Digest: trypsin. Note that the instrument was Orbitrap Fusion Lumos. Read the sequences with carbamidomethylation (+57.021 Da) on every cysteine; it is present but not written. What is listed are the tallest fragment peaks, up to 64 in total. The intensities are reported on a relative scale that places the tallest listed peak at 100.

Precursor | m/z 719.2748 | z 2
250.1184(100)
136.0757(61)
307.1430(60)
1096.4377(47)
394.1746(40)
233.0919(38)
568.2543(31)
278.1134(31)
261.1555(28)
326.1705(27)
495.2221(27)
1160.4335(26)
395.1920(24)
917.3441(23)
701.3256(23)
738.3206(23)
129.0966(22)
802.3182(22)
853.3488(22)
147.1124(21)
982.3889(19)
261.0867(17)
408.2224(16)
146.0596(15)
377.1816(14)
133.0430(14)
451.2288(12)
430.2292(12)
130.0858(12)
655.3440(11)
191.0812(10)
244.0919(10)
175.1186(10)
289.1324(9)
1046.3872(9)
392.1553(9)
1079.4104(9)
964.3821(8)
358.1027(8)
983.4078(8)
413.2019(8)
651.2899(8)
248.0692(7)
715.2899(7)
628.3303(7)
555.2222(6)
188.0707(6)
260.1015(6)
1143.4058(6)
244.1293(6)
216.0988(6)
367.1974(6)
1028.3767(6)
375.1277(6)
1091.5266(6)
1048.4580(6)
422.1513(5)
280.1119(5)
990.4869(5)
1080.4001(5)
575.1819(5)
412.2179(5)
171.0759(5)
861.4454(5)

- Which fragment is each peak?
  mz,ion
147.1124,y(1)
261.1555,y(2)
408.2224,y(3)
568.2543,y(4)
715.2899,y(5)
802.3182,y(6)
917.3441,y(7)
1046.3872,y(8)
1160.4335,y(9)
278.1134,b(2)
392.1553,b(3)
130.0858,y(1)-NH3
244.1293,y(2)-NH3
651.2899,y(5)-CH4SO
738.3206,y(6)-CH4SO
853.3488,y(7)-CH4SO
982.3889,y(8)-CH4SO
1028.3767,y(8)-H2O
1096.4377,y(9)-CH4SO
1143.4058,y(9)-NH3
260.1015,b(2)-H2O
261.0867,b(2)-NH3
375.1277,b(3)-NH3
250.1184,a(2)
216.0988,internal-NE-CO
244.0919,internal-NE
422.1513,internal-CFN
133.0430,immonium C(cam)
136.0757,immonium Y

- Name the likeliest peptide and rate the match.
  1. NYNEDSM(ox)CFNK (confidence 99%)

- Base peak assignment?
  m/z 250.1184, ion a(2), the first 2 residues (NY), charge 1+, minus CO.

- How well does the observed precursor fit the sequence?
  Against the calculated m/z of 719.2741, the error is +1.0 ppm.

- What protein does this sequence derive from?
  Uncharacterized protein (g.16850, A0A1B6FCE2, Cuerna arida), residues 300 to 310.